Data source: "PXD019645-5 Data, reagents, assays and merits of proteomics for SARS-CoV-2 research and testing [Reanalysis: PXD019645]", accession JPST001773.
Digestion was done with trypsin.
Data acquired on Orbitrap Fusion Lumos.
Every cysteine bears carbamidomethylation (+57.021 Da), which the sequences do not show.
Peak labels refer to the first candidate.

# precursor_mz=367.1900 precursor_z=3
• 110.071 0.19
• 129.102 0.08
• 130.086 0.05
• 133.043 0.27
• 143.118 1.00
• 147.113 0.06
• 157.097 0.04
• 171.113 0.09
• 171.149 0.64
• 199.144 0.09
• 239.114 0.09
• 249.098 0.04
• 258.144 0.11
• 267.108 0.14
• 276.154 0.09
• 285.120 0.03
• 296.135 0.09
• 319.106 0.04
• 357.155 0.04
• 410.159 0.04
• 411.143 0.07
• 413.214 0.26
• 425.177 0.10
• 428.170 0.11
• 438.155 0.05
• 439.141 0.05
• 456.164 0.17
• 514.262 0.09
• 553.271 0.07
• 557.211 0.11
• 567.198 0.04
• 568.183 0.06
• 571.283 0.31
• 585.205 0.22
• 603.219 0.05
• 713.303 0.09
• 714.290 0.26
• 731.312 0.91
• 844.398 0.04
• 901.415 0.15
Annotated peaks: 147.113 = y1+ | 276.154 = y2+ | 413.214 = y3+ | 514.262 = y4+ | 571.283 = y5+ | 731.312 = y6+ | 844.398 = y7+ | 901.415 = y8+ | 199.144 = b2+ | 129.102 = y1-H2O+ | 130.086 = y1-NH3+ | 258.144 = y2-H2O+ | 553.271 = y5-H2O+ | 713.303 = y6-H2O+ | 714.290 = y6-NH3+ | 357.155 = y6-H2O++ | 171.149 = a2+ | 143.118 = internal-GI-CO | 157.097 = internal-VG | 171.113 = internal-GI | 239.114 = internal-TH | 249.098 = internal-HE-H2O | 267.108 = internal-HE | 296.135 = internal-GTH | 319.106 = internal-CGT | 425.177 = internal-GTHE | 456.164 = internal-CGTH | 110.071 = imm H | 133.043 = imm C(cam)
ID: VVGICGTHEK
Assignment confidence: 99%
Monoisotopic mass: 1098.5492 Da; Precursor mass error: -0.9 ppm; Order not fixed by the main ion series: none